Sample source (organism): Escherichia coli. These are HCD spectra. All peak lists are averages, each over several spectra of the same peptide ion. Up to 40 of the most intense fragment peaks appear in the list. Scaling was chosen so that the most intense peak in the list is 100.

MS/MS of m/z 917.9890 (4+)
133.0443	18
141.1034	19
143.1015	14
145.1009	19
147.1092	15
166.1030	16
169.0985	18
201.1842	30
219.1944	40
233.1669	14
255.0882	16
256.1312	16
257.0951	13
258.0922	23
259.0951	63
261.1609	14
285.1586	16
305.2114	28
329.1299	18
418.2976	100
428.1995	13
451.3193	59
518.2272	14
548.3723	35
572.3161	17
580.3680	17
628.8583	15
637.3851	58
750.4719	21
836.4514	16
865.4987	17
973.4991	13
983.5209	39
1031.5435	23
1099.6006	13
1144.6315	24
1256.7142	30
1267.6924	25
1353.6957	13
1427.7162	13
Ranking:
1. (itraq8)-LPLDDN(deam)GILFIENVGNLVC(cam)PASFDLGEK(itraq8), probability 90%
Chemical formula: C151[13C]14H262N38[15N]2O51S; Theoretical neutral mass: 3667.9269 Da; Explained intensity: 48%; Bond coverage: 10 of 27
Fragment matches: y1 +K(itraq8) (451.32), y2 +E (580.37), y3 +G (637.39), y4 +L (750.47), y5 +D (865.50), y7 +SF (1099.60), y9 +PA (1267.69), y10 +C(cam) (1427.72), b1 +(itraq8)-L (418.30), b9 (1256.71), internal PAS (256.13), internal GNL (285.16), internal C(cam)PA (329.13), internal VC(cam)PA (428.20), internal PASFD (518.23), imm(C(cam)) (133.04), whole tag (305.21)